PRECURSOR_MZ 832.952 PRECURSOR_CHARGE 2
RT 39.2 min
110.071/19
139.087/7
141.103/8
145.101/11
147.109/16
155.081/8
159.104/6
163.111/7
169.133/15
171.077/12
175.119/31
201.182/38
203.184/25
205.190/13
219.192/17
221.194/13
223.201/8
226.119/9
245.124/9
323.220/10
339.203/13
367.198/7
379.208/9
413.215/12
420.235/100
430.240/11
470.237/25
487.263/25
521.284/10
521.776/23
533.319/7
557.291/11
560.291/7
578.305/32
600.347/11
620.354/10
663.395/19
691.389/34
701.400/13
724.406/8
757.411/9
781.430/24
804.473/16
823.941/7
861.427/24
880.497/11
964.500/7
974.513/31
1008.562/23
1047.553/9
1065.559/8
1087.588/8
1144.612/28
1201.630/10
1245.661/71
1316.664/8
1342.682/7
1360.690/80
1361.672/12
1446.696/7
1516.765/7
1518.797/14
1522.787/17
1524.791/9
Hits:
1) [+304.2054]-N[+0.9840]TGIIC[+57.0215]TIGPASR - almost certain, 99%
Formula: C63[13C]7H121N20[15N]O23S; Share of listed intensity explained: 52%; Backbone bonds with an ion: 10 of 12; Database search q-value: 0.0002; Observed mass: 1663.889 Da
Fragment annotation:
| m/z | ion |
|---|---|
| 175.119 | y1 |
| 430.240 | y4 |
| 487.263 | y5 |
| 600.347 | y6 |
| 701.400 | y7 |
| 861.427 | y8 |
| 974.513 | y9 |
| 1087.588 | y10 |
| 1144.612 | y11 |
| 1245.661 | y12 |
| 420.235 | b1 |
| 521.284 | b2 |
| 578.305 | b3 |
| 691.389 | b4 |
| 804.473 | b5 |
| 964.500 | b6 |
| 1065.559 | b7 |
| 245.124 | y2-NH3 |
| 413.215 | y4-NH3 |
| 470.237 | y5-NH3 |
| 560.291 | b3-H2O |
| 1047.553 | b7-H2O |
| 663.395 | a4 |
| 823.941 | precursor-H2O++ |
| 155.081 | GP internal |
| 226.119 | GPA internal |
| 339.203 | IGPA internal |

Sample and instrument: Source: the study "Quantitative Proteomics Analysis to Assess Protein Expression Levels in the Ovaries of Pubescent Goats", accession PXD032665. The sample was obtained from Capra hircus. Experimental condition: strain: Anhui white goat; material: ovary; itraq mix: prepubertal and pubertal ovaries. Protease for the digest: trypsin. Mass spectrometer used: Q Exactive HF.